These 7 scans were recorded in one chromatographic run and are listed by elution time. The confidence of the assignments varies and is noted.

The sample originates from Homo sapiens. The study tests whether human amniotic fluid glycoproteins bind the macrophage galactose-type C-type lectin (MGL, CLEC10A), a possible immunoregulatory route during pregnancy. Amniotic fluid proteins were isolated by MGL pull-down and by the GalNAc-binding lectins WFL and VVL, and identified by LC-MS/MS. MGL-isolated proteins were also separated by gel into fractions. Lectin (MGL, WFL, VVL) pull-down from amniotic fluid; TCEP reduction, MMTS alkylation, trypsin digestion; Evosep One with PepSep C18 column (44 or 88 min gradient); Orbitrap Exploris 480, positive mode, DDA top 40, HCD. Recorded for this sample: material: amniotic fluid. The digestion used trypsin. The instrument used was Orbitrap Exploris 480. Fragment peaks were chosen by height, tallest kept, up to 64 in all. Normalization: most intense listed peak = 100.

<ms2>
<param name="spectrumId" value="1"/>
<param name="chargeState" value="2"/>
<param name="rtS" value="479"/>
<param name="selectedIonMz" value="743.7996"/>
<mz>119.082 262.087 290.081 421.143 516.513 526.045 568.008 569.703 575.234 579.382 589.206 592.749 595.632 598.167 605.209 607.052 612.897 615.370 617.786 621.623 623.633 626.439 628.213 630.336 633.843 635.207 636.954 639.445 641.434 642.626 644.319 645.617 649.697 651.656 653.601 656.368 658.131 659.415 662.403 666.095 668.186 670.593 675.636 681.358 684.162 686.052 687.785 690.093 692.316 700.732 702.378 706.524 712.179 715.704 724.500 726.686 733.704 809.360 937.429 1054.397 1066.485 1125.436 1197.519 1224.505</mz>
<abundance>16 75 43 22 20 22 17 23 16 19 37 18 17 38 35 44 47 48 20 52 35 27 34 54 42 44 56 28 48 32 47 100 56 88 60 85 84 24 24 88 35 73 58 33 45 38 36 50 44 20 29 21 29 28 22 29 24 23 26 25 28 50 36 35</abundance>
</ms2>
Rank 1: unidentified

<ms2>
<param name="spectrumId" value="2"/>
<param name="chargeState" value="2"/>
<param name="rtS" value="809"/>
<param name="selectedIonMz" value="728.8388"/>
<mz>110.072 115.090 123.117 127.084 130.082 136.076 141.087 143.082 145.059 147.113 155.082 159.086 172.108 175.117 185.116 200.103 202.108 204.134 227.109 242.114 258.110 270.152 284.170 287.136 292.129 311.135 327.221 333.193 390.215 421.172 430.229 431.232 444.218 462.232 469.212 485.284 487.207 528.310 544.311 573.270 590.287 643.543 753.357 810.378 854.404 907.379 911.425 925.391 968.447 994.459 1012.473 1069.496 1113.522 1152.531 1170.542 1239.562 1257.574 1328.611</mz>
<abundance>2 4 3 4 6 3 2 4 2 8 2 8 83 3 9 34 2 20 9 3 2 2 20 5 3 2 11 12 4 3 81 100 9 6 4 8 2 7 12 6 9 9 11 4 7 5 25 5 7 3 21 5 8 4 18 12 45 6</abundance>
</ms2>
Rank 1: none found

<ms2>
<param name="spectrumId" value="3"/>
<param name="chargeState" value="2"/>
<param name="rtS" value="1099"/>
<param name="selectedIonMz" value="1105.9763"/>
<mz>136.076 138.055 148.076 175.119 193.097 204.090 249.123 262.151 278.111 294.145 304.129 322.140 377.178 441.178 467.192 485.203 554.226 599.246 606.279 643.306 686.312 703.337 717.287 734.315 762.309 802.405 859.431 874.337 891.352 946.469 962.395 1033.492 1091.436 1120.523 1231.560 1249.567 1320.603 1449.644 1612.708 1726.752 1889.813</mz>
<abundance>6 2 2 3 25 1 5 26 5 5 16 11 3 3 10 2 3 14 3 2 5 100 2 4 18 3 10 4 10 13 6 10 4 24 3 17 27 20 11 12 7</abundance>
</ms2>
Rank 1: [Carbamidomethyl]-YTYNYEAESSSGVPGTADSR
Conf.: 0.70
Identified fragments: 136.076 is Y immonium | 175.119 is y1 | 193.097 is a1 | 262.151 is y2 | 278.111 is int(YN) | 294.145 is a2 | 304.129 is b2-H2O | 322.140 is b2 | 377.178 is y3 | 441.178 is int(YNY) | 467.192 is b3-H2O | 485.203 is b3 | 599.246 is b4 | 606.279 is y6 | 686.312 is y7-NH3 | 703.337 is y7 | 734.315 is a5 | 762.309 is b5 | 802.405 is y8 | 859.431 is y9 | 891.352 is b6 | 962.395 is b7 | 1033.492 is y11 | 1091.436 is b8 | 1120.523 is y12 | 1231.560 is y13-H2O | 1249.567 is y13 | 1320.603 is y14 | 1449.644 is y15 | 1612.708 is y16 | 1726.752 is y17 | 1889.813 is y18

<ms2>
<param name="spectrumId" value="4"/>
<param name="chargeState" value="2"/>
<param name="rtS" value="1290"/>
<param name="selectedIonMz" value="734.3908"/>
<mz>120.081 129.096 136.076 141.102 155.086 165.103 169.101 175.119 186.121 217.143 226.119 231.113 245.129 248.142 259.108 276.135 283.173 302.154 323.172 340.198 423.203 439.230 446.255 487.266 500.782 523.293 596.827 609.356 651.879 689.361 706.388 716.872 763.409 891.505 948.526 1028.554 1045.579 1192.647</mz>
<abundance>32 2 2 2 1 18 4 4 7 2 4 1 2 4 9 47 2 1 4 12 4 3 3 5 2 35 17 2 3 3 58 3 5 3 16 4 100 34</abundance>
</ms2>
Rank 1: FQFPGK[Carbamidomethyl]PGIYTR
Conf.: 0.75
Identified fragments: 120.081 is F immonium | 136.076 is Y immonium | 175.119 is y1 | 245.129 is int(FP) | 248.142 is a2 | 259.108 is b2-NH3 | 276.135 is b2 | 340.198 is int(PGK[Carbamidomethyl]) | 423.203 is b3 | 439.230 is y3 | 446.255 is y7^2 | 487.266 is int(FPGK[Carbamidomethyl]) | 523.293 is y9^2 | 596.827 is y10^2 | 689.361 is y6-NH3 | 706.388 is y6 | 891.505 is y7 | 948.526 is y8 | 1028.554 is y9-NH3 | 1045.579 is y9 | 1192.647 is y10

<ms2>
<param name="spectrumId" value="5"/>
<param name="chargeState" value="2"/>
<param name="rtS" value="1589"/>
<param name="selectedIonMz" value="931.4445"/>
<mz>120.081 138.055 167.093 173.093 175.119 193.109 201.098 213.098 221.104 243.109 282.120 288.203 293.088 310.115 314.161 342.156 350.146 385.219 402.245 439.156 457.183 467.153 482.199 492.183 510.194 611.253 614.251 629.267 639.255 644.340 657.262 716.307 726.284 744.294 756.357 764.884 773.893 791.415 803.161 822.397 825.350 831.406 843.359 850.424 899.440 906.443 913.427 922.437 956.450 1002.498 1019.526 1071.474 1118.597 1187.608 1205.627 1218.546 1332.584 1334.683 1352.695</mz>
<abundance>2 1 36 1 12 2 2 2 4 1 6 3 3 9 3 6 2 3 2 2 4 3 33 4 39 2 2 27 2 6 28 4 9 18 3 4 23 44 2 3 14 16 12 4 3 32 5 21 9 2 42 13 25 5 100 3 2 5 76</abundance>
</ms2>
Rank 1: unidentified

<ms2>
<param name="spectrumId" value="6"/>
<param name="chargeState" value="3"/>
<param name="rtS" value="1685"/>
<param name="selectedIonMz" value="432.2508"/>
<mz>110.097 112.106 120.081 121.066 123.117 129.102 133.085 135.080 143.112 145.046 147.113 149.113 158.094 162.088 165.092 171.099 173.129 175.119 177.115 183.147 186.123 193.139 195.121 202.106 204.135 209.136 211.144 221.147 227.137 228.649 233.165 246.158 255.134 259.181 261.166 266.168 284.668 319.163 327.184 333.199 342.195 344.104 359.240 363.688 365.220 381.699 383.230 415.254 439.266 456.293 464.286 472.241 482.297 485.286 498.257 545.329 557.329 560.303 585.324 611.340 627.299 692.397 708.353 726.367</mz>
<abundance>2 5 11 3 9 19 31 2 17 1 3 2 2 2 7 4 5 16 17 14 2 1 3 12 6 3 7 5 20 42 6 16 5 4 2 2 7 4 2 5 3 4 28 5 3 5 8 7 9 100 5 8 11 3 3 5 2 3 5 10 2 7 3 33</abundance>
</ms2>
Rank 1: [Delta:H(2)C(2)]-DLKVEDIPLAR
Conf.: 0.80
Identified fragments: 158.094 is y1-NH3 | 175.119 is y1 | 183.147 is int(IP-CO) | 211.144 is int(IP) | 227.137 is a2 | 228.649 is y4^2 | 246.158 is y2 | 255.134 is b2 | 359.240 is y3 | 363.688 is b6^2 | 365.220 is b3-H2O | 383.230 is b3 | 439.266 is y4-NH3 | 456.293 is y4 | 464.286 is b4-H2O | 472.241 is int(KVED) | 482.297 is b4 | 611.340 is b5 | 708.353 is b6-H2O | 726.367 is b6

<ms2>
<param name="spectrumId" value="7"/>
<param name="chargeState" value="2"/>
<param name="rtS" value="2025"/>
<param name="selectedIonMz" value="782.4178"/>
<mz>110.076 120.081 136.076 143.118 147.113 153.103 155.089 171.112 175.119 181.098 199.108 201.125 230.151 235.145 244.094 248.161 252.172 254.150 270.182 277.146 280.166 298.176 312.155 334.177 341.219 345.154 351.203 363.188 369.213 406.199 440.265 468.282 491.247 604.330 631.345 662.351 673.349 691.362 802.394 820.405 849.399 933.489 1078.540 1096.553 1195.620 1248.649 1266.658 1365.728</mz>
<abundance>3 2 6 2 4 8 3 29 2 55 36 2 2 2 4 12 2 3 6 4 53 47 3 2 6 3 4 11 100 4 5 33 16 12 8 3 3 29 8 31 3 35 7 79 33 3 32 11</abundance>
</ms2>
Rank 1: [Delta:H(2)C(2)]-ATVAVYLESLQDTK
Conf.: 0.90
Intensity explained: 94%
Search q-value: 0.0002
Identified fragments: 136.076 is Y immonium | 147.113 is y1 | 171.112 is a2 | 181.098 is b2-H2O | 199.108 is b2 | 201.125 is int(TV) | 230.151 is y2-H2O | 244.094 is int(QD) | 248.161 is y2 | 270.182 is a3 | 280.166 is b3-H2O | 298.176 is b3 | 334.177 is int(AVY) | 341.219 is a4 | 351.203 is b4-H2O | 363.188 is y3 | 369.213 is b4 | 406.199 is int(YLE) | 468.282 is b5 | 491.247 is y4 | 604.330 is y5 | 631.345 is b6 | 673.349 is y6-H2O | 691.362 is y6 | 802.394 is y7-H2O | 820.405 is y7 | 933.489 is y8 | 1078.540 is y9-H2O | 1096.553 is y9 | 1195.620 is y10 | 1248.649 is y11-H2O | 1266.658 is y11 | 1365.728 is y12